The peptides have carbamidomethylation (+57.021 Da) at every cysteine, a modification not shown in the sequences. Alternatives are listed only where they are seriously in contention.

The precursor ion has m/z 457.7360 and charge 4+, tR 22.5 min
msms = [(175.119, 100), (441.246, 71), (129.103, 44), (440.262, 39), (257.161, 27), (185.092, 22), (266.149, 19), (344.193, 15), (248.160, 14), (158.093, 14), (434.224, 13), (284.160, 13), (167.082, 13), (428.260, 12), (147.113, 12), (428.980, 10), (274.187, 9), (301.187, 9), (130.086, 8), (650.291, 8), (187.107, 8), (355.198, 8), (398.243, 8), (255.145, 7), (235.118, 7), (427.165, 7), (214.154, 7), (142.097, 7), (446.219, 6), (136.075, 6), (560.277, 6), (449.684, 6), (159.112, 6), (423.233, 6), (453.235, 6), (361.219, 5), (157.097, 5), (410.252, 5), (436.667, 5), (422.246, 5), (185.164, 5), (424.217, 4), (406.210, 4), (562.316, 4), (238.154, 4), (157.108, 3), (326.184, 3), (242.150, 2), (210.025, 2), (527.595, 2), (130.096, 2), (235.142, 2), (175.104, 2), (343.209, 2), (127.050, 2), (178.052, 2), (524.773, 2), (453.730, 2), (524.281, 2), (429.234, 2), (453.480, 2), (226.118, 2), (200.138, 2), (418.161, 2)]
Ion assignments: 129.103 (y1-H2O); 130.086 (y1-NH3); 147.113 (y1); 248.160 (y2); 355.198 (y6 2+); 428.980 (y15 4+); 429.234 (y15 4+ 13C); 434.224 (y4); 446.219 (b8 2+); 453.235 (prec-H2O 4+); 453.480 (prec-NH3 4+); 453.730 (prec-NH3 4+ 13C); 524.281 (y9-H2O 2+); 524.773 (y9-NH3 2+); 527.595 (b14 3+); 560.277 (b10 2+); 562.316 (y5); 650.291 (b6)
Sequence: DGDKPHIQVEFKGETK
Certainty: very likely
Runners-up: n/a
Explained intensity: 23%; Backbone bonds with an ion: 8 of 15; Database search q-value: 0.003; Organism: Dictyostelium discoideum

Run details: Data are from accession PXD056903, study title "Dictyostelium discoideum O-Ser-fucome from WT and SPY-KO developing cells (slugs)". Species sampled: Dictyostelium discoideum. Anti-FOS antibody bead immunoprecipitation from CHAPS lysate, elution with methylfucoside in urea, reduction, alkylation, LysC/trypsin digestion, C18 cleanup; nanoLC 75 min gradient, Q Exactive Plus, stepped HCD, top 20. Sample details: strain: AX3; genotype: wild type; treatment: immunoprecipitation with anti-O-Ser-fucose antibody; extract: anti-FOS immunoprecipitate. Protease used: trypsin. MS/MS on Q Exactive Plus, fragmentation by HCD.